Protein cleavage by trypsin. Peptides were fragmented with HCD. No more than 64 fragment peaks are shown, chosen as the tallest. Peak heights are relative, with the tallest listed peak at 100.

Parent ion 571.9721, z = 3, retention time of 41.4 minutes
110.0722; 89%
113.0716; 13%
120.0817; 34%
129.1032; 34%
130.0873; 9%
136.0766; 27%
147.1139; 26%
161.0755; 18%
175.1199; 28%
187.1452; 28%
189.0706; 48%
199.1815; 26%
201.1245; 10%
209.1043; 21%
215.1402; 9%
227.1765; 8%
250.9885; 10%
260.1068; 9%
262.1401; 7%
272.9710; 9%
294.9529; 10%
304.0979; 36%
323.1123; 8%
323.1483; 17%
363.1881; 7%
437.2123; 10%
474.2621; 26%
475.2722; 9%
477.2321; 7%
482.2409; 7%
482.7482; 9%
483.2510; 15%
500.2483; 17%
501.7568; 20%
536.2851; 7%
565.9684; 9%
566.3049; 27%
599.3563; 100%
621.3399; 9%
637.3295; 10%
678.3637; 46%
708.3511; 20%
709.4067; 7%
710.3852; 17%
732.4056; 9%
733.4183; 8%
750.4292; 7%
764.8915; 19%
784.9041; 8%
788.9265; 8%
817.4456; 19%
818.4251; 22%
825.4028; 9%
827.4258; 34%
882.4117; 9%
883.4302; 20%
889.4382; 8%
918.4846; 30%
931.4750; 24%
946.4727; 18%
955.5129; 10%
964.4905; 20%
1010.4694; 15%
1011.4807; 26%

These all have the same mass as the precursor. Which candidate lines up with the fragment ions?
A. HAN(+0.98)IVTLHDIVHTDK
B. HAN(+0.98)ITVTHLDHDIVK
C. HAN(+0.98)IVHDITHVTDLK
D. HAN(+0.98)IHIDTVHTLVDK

Answer: A
The number of matched b and y ions is 14 for A, 5 for B, 6 for C and 6 for D.

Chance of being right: 99%
Peak assignments: 110.0722 is immonium H, 129.1032 is y1-H2O+, 130.0873 is y1-NH3+, 147.1139 is y1+, 209.1043 is b2+, 262.1401 is y2+, 363.1881 is y3+, 437.2123 is b4+, 482.2409 is y4-H2O+, 482.7482 is y8++, 500.2483 is y4+, 501.7568 is b9++, 536.2851 is b5+, 565.9684 is prec-H2O+++, 637.3295 is b6+, 732.4056 is b7-H2O+, 750.4292 is b7+, 788.9265 is y14++, 827.4258 is y7+, 946.4727 is y8-H2O+, 964.4905 is y8+